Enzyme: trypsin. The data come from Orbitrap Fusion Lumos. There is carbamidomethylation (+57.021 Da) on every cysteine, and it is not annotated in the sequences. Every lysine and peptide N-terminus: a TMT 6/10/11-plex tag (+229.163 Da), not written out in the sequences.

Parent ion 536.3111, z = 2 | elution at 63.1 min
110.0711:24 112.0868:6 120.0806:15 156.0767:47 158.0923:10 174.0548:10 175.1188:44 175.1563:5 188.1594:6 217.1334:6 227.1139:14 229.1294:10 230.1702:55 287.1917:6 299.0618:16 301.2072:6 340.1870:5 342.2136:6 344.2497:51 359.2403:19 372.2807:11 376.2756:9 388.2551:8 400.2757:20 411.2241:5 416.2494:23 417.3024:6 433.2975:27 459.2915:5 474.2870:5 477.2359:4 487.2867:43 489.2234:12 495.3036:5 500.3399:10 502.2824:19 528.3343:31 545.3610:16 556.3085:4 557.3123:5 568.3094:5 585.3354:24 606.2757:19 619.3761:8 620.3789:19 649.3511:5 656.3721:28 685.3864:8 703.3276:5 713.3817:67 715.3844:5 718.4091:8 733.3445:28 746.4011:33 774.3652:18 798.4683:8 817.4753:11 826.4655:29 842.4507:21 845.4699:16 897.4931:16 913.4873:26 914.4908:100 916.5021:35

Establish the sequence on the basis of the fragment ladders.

The neutral mass is 1070.608 Da for the 2+ precursor at m/z 536.3111.

y-ion ladder, read starting at the C-terminus, from H2O plus a proton (19.018):
y1 175.1188: +156.1010 = R
y3 359.2403: +184.1215 = a gap, perhaps A + L/I
y5 585.3354: +226.0951 = a gap, perhaps E + P
y6 656.3721: +71.0367 = A
Interval from the last y ion to the full peptide (MH+): 415.24 = W with the terminal +229.16

Here is the b series, read from the N-terminus and starting from a proton (1.007):
b1 416.2494: +415.2421 = W with the terminal +229.16
b2 487.2867: +71.0373 = A
b4 713.3817: +226.0950 = a gap, perhaps E + P
b5 826.4655: +113.0838 = L/I
The last b ion falls 227.14 short of MH+ minus water, which corresponds to a gap, perhaps A + R, or L/I + N, or Q + V

Given the precursor mass, the b ion at 826.4655 and the y ion at 175.1188 break bonds that are 71.04 apart: A

These singly charged ions give only part of the sequence: WA[226.0950]LAR. Leu and Ile weigh the same, so both are written L.

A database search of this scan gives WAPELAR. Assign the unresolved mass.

226.0950: PE, 226.095 by calculation
The whole peptide comes to 1070.608 Da, against 1070.608 measured.

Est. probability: 98%
Labelled peaks:
175.1188	y(1)
359.2403	y(3)
585.3354	y(5)
656.3721	y(6)
416.2494	b(1)
487.2867	b(2)
713.3817	b(4)
826.4655	b(5)
158.0923	y(1)-NH3
229.1294	y(2)-NH3
342.2136	y(3)-NH3
568.3094	y(5)-NH3
388.2551	a(1)
459.2915	a(2)
685.3864	a(4)
798.4683	a(5)
340.1870	internal PEL
411.2241	internal APEL
112.0868	immonium R-NH3
230.1702	tag ion